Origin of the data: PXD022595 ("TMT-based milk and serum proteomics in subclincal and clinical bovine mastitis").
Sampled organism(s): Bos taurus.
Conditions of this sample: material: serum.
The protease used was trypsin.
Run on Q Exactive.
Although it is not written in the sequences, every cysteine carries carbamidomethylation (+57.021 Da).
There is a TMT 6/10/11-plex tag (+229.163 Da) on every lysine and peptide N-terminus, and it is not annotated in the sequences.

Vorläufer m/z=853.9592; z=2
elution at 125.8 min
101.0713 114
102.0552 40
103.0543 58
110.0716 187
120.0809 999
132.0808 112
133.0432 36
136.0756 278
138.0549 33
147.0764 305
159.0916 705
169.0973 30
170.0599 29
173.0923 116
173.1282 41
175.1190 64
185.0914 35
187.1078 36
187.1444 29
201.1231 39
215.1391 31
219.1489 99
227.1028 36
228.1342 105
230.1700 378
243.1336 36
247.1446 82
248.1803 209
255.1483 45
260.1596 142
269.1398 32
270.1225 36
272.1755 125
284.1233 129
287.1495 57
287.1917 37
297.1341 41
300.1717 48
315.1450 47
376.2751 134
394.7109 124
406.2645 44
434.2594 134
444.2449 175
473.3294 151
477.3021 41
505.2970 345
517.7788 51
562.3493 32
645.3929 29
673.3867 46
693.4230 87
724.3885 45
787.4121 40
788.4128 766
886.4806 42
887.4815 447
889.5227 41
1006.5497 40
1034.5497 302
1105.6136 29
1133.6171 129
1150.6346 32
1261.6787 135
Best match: GFAPADVFVQWLQ (confidence 99%)
PTMs: only the fixed ones
Calculated monoisotopic mass: 1705.9031 Da
Precursor mass error: +0.4 ppm
Neutral mass: 1705.904 Da
Peptide ends: one end was not made by the enzyme
Order taken from the database: P4-A5
Peak assignments:
101.0713 114 [imm Q]
102.0552 40 [none]
103.0543 58 [none]
110.0716 187 [none]
120.0809 999 [imm F]
132.0808 112 [none]
133.0432 36 [none]
136.0756 278 [none]
138.0549 33 [none]
147.0764 305 [y1]
159.0916 705 [imm W]
169.0973 30 [AP internal]
170.0599 29 [none]
173.0923 116 [none]
173.1282 41 [none]
175.1190 64 [none]
185.0914 35 [none]
187.1078 36 [none]
187.1444 29 [none]
201.1231 39 [none]
215.1391 31 [none]
219.1489 99 [VF-CO internal]
227.1028 36 [none]
228.1342 105 [VQ internal]
230.1700 378 [intact tag]
243.1336 36 [y2-NH3]
247.1446 82 [VF internal]
248.1803 209 [none]
255.1483 45 [none]
260.1596 142 [y2]
269.1398 32 [none]
270.1225 36 [none]
272.1755 125 [WL-CO internal]
284.1233 129 [PAD internal]
287.1495 57 [QW-CO internal]
287.1917 37 [b1]
297.1341 41 [none]
300.1717 48 [WL internal]
315.1450 47 [QW internal]
376.2751 134 [none]
394.7109 124 [none]
406.2645 44 [a2]
434.2594 134 [b2]
444.2449 175 [none]
473.3294 151 [none]
477.3021 41 [a3]
505.2970 345 [b3]
517.7788 51 [none]
562.3493 32 [none]
645.3929 29 [a5]
673.3867 46 [b5]
693.4230 87 [none]
724.3885 45 [none]
787.4121 40 [none]
788.4128 766 [b6]
886.4806 42 [none]
887.4815 447 [b7]
889.5227 41 [none]
1006.5497 40 [a8]
1034.5497 302 [b8]
1105.6136 29 [none]
1133.6171 129 [b9]
1150.6346 32 [none]
1261.6787 135 [b10]